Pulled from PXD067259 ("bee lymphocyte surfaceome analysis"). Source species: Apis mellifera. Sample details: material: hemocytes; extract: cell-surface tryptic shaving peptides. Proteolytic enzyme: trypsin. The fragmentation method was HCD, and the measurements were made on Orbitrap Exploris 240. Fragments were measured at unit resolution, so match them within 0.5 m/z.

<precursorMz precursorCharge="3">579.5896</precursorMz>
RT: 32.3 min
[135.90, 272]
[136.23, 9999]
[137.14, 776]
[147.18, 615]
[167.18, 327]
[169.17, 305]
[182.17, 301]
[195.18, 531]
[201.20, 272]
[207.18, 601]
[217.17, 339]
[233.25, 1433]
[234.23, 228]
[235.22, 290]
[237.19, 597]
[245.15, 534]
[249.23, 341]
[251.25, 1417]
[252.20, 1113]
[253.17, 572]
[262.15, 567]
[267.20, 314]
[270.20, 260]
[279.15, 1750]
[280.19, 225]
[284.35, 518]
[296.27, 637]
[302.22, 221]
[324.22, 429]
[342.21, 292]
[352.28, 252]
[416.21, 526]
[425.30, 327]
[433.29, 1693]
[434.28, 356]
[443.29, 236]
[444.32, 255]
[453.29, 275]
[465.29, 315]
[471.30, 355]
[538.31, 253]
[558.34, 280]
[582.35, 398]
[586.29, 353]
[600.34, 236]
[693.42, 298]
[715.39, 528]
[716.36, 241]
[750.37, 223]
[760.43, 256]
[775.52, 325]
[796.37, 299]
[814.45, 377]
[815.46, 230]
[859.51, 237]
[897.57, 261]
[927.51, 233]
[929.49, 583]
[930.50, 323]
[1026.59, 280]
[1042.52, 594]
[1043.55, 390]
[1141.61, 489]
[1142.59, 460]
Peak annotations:
m/z 136.23: imm Y
m/z 182.17: y1+
m/z 251.25: a2+
m/z 279.15: b2+
m/z 296.27: y2+
m/z 433.29: y3+
m/z 434.28: y3+ isotope
m/z 760.43: y6+
m/z 859.51: y7+
Interpretation: YDEFGHEVDLVHNY
Est. probability: 80%